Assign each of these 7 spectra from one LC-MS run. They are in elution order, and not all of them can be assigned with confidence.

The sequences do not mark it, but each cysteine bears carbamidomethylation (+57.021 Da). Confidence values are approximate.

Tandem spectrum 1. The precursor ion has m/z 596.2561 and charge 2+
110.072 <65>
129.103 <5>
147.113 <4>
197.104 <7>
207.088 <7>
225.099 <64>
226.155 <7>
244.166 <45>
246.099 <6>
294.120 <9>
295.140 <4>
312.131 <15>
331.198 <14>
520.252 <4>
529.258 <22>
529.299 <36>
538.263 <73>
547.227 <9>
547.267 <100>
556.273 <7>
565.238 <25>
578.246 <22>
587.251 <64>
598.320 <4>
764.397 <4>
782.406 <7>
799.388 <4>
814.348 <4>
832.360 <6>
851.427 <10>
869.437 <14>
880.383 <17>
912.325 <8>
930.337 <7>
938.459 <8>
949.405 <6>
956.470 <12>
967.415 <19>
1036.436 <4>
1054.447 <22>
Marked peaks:
  547.267 prec-H3PO4++
  110.072 H immonium
  587.251 prec-H2O++
  225.099 b2
  244.166 y2
  529.299 y5
  565.238 b6-H3PO4
  1054.447 y10
  967.415 y9
  880.383 y8
  312.131 b3
  869.437 y9-H3PO4
  331.198 y3
  956.470 y10-H3PO4
  294.120 b3-H2O
  930.337 b9-H2O
  226.155 y2-H2O
  782.406 y8-H3PO4
  207.088 b2-H2O
  197.104 a2
  949.405 y9-H2O
  129.103 y1-H2O
  147.113 y1
  1036.436 y10-H2O
  598.320 y6-H3PO4
Putative peptide: HSSPSS(ph)PTSPK
Probability: 90%
Could also be: HSSPS(ph)SPTSPK (5%)
The site of the modification is ambiguous.
Mods: phosphorylation on S6
Theoretical neutral mass: 1190.4969 Da
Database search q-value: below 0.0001
From protein: Cyclin-dependent kinase 14 (CDK14, O94921)
Precursor neutral mass: 1190.498 Da

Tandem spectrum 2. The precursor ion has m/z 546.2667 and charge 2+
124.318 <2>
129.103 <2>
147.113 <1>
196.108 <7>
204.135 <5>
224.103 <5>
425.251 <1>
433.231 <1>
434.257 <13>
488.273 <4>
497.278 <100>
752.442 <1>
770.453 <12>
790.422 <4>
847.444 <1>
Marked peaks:
  497.278 prec-H3PO4++
  434.257 y8++
  770.453 y7
  224.103 b3-H3PO4
  204.135 y2
  790.422 b8-H3PO4
  129.103 y1-H2O
  147.113 y1
  752.442 y7-H2O
  847.444 b9-H3PO4
  425.251 y8-H2O++
Putative peptide: GS(ph)PPLRAEGK
Probability: 90%
Could also be: none close
Mods: phosphorylation on S2
Theoretical neutral mass: 1090.5172 Da
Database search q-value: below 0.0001
From protein: Ganglioside-induced differentiation-associated protein 1 (GDAP1, Q8TB36)
Precursor neutral mass: 1090.519 Da

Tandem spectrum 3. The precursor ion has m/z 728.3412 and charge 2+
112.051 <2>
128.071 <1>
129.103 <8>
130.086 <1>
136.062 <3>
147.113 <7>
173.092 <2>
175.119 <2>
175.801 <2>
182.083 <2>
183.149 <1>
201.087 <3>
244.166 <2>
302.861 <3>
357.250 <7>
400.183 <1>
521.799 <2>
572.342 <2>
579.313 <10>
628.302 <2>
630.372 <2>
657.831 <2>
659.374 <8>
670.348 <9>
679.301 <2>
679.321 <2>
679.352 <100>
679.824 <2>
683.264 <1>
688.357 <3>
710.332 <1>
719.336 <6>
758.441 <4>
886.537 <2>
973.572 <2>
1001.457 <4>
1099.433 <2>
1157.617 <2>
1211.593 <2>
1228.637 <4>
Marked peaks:
  679.352 prec-H3PO4++
  579.313 y12-H3PO4++
  129.103 y1-H2O
  659.374 y7
  147.113 y1
  357.250 y3
  719.336 prec-H2O++
  758.441 y8
  1001.457 b11-H3PO4
  201.087 b2
  1157.617 y12-H3PO4
  572.342 y6
  173.092 a2
  628.302 y12++
  886.537 y9
  973.572 y10
  1099.433 b11
  1211.593 b13-H3PO4
  521.799 y11-H3PO4++
  130.086 y1-NH3
Putative peptide: AEDS(ph)SKVSGGTPIK
Probability: 95%
Could also be: none close
Mods: phosphorylation on S4
Theoretical neutral mass: 1454.6654 Da
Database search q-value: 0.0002
From protein: Gamma-adducin (ADD3, Q9UEY8)
Precursor neutral mass: 1454.668 Da

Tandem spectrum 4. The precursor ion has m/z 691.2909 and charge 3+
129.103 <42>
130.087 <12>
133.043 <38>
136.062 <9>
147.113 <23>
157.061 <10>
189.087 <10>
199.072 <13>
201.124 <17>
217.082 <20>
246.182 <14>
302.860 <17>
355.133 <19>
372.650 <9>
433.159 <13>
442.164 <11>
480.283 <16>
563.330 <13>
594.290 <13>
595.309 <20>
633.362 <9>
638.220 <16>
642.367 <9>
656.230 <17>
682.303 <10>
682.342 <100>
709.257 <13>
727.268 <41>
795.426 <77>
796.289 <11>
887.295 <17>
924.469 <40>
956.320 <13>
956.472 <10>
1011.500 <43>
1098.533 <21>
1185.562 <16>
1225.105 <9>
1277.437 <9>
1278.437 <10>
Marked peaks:
  682.342 y6
  795.426 y7
  1011.500 y9
  129.103 y1-H2O
  727.268 b7
  924.469 y8
  133.043 C(cam) immonium
  147.113 y1
  1098.533 y10
  217.082 int SE
  595.309 y5
  887.295 b8
  656.230 b6
  201.124 int IS
  1185.562 y11
  480.283 y4
  638.220 b6-H2O
  246.182 y2
  956.320 b9-H2O
  709.257 b7-H2O
  199.072 int SE-H2O
  130.087 y1-NH3
  1278.437 b12 13C
  189.087 int SE-CO
  1277.437 b12
Putative peptide: KSS(ph)DASACSSSEISDSFVK
Probability: 55%
Could also be: KS(ph)SDASACSSSEISDSFVK (40%)
The site of the modification is ambiguous.
From protein: Isoform 6 of cAMP-dependent protein kinase catalytic subunit beta (PRKACB, P22694-6)
Precursor neutral mass: 2070.851 Da

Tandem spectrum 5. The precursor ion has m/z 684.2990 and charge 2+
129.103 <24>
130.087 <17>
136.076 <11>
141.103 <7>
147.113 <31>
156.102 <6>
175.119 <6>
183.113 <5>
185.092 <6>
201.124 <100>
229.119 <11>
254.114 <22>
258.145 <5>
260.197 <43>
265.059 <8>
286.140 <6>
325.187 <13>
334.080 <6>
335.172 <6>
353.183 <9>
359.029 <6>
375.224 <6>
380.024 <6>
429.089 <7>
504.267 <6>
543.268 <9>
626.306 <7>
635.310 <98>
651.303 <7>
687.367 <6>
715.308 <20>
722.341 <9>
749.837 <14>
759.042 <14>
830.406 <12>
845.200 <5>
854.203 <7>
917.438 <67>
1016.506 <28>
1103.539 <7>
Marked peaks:
  635.310 prec-H3PO4++
  917.438 y7
  1016.506 y8
  254.114 b3-H3PO4
  830.406 y6
  136.076 Y immonium
  543.268 y9-H2O++
  353.183 b4-H3PO4
  265.059 b2
  1103.539 y9
  185.092 int PS
  175.119 y1
  334.080 b3-H2O
Putative peptide: S(ph)PSVSSEYYIR
Probability: 95%
Could also be: none close
Mods: phosphorylation on S1
Theoretical neutral mass: 1366.5806 Da
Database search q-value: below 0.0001
From protein: Serine/threonine-protein kinase LMTK3 (LMTK3, Q96Q04)
Precursor neutral mass: 1366.583 Da

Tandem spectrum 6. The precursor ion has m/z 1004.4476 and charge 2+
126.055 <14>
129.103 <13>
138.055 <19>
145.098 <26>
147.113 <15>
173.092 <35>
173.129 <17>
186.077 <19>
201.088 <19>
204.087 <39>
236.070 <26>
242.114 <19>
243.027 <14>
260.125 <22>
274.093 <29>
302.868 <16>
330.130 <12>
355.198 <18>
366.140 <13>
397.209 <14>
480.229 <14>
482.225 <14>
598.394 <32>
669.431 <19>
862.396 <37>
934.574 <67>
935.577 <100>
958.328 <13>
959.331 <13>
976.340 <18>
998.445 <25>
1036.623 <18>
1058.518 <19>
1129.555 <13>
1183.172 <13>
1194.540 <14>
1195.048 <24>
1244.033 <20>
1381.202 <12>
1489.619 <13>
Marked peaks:
  934.574 y9
  598.394 y5
  669.431 y6
  976.340 b9-H3PO4
  147.113 y1
  129.103 y1-H2O
Putative peptide: ESES(ph)ESDETPPAAPQLIK
Probability: 20%
Could also be: ESESES(ph)DETPPAAPQLIK (15%); ESESESDET(ph)PPAAPQLIK (10%); ES(ph)ESESDETPPAAPQLIK (10%)
The site of the modification is ambiguous.
Precursor neutral mass: 2006.881 Da

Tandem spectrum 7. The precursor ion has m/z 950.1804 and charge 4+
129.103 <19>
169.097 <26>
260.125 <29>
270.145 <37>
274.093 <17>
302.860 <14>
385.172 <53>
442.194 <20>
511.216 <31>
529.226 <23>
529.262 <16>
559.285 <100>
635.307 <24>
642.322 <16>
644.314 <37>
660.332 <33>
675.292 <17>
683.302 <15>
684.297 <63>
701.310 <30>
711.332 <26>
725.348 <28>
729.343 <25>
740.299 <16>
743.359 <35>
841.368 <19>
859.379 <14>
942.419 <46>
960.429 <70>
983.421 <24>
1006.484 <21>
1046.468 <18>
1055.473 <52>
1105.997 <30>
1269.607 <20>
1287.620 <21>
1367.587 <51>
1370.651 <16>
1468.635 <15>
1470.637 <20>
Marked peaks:
  559.285 y5
  960.429 b11
  684.297 y13++
  385.172 int PATD
  1055.473 y21++
  1367.587 y13
  942.419 b11-H2O
  270.145 int ATP
  701.310 b8
  1105.997 y22++
  260.125 b3
  169.097 int PA
  983.421 y9
  635.307 y13-H3PO4++
  529.226 int PATDGS
  1006.484 y21-H3PO4++
  1269.607 y13-H3PO4
  1470.637 b17-H2O
  442.194 int PATDG
  841.368 b10-H2O
  1046.468 y21-H2O++
  675.292 y13-H2O++
  740.299 y6
  642.322 y6-H3PO4
  1370.651 y14-H3PO4
  529.262 b6
  1468.635 y14
  683.302 b8-H2O
  859.379 b10
Putative peptide: SATPATDGSATPATDGSVTPATDGSITPATDGSVT(ph)PATDR
Probability: 85%
Could also be: none close
Mods: phosphorylation on T35
Theoretical neutral mass: 3796.6800 Da
From protein: CaM kinase-like vesicle-associated protein (CAMKV, Q8NCB2)
Precursor neutral mass: 3796.692 Da

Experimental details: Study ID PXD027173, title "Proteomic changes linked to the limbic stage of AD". The biological source of the sample is Homo sapiens. Cryostat sections lysed in SDS/DTT, alkylated, ethanol precipitated; lysines chemically acetylated with NAS-d3 for global/acetylome, or Fe(III)-IMAC phosphopeptide enrichment; tryptic digestion; nanoLC C18 on Q Exactive HF-X, top20 or top15 DDA. The sample: material: brain tissue, entorhinal cortex; clinical group: Alzheimer's disease (Braak stage III-IV); extract: Fe(III)-IMAC phosphopeptide enrichment. Proteins were cut into peptides with trypsin. Fragmentation type: HCD.